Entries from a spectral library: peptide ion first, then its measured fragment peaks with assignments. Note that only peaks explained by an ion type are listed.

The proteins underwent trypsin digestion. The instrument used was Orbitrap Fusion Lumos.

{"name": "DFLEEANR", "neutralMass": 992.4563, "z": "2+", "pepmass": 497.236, "mz_array": [120.081, 158.092, 175.119, 215.138, 235.107, 243.133, 245.094, 263.102, 272.134, 289.161, 343.172, 360.198, 366.187, 376.186, 471.230, 489.241, 600.272, 601.258, 618.283, 713.356, 714.340, 731.367], "intensity_array": [0.11, 0.02, 0.07, 0.07, 1.00, 0.07, 0.04, 0.35, 0.04, 0.03, 0.02, 0.18, 0.02, 0.03, 0.04, 0.43, 0.11, 0.03, 0.80, 0.01, 0.03, 0.72], "ion": ["Imm-F", "y1-NH3", "y1", "int LE-CO", "a2", "int LE", "b2-H2O", "b2", "y2-NH3", "y2", "y3-NH3", "y3", "y6^2", "b3", "y4-H2O", "y4", "y5-H2O", "y5-NH3", "y5", "y6-H2O", "y6-NH3", "y6"]}
Assignment confidence: 0.99

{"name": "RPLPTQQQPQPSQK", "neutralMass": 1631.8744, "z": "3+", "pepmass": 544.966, "mz_array": [101.071, 129.102, 130.086, 147.113, 198.123, 226.118, 254.161, 257.124, 274.170, 295.140, 312.189, 313.148, 339.249, 362.203, 367.244, 397.711, 441.243, 459.255, 475.264, 537.351, 547.334, 565.344, 570.290, 665.406, 675.392, 684.366, 693.403, 793.466, 795.405, 821.461, 921.525, 923.456, 949.518], "intensity_array": [0.21, 0.13, 0.05, 0.15, 0.03, 0.10, 0.22, 0.07, 0.06, 0.05, 0.03, 0.04, 0.03, 0.05, 0.41, 0.03, 0.08, 0.81, 0.07, 0.03, 0.18, 0.24, 0.07, 0.07, 0.19, 1.00, 0.43, 0.06, 0.11, 0.45, 0.04, 0.04, 0.16], "ion": ["Imm-Q", "y1-H2O", "y1-NH3", "y1", "int QP-CO", "int QP", "b2", "int QQ", "b5-H2O^2", "int QPS-H2O", "int LPT", "int QPS", "a3", "y3", "b3", "y7-H2O^2", "y4-H2O", "y4", "b8^2", "a5", "b5-H2O", "b5", "y5-NH3", "a6", "b6-H2O", "y6", "b6", "a7", "y7-NH3", "b7", "a8", "y8-NH3", "b8"]}
Assignment confidence: 0.98

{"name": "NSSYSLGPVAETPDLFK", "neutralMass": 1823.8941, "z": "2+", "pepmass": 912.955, "mz_array": [129.102, 136.075, 147.112, 155.082, 169.133, 174.087, 185.056, 197.128, 201.123, 202.082, 213.086, 223.107, 229.118, 251.102, 254.148, 271.103, 289.113, 294.180, 314.132, 320.123, 326.168, 338.134, 397.206, 407.266, 427.220, 434.168, 498.255, 521.200, 522.292, 601.337, 619.344, 720.391, 831.424, 849.437, 920.476, 1019.538, 1116.589, 1173.611, 1286.691, 1373.726], "intensity_array": [0.06, 0.21, 0.09, 0.05, 0.08, 0.10, 0.06, 0.06, 0.08, 0.50, 0.12, 0.10, 0.08, 0.10, 0.04, 0.38, 0.06, 0.16, 0.04, 0.17, 0.20, 0.07, 0.10, 0.13, 0.05, 0.08, 0.06, 0.04, 0.04, 0.05, 1.00, 0.39, 0.04, 0.17, 0.36, 0.06, 0.48, 0.86, 0.14, 0.18], "ion": ["y1-H2O", "Imm-Y", "y1", "int GP", "int PV-CO", "a2", "b2-NH3", "int PV", "int SL", "b2", "int PD", "int SY-CO", "int DL", "int SY", "int GPV", "b3-H2O", "b3", "y2", "int TPD", "int SSY-H2O", "int PDL", "int SSY", "int PVAE", "y3", "int TPDL", "b4-H2O", "int PVAET", "b5-H2O", "y4", "y5-H2O", "y5", "y6", "y7-H2O", "y7", "y8", "y9", "y10", "y11", "y12", "y13"]}
Assignment confidence: 0.99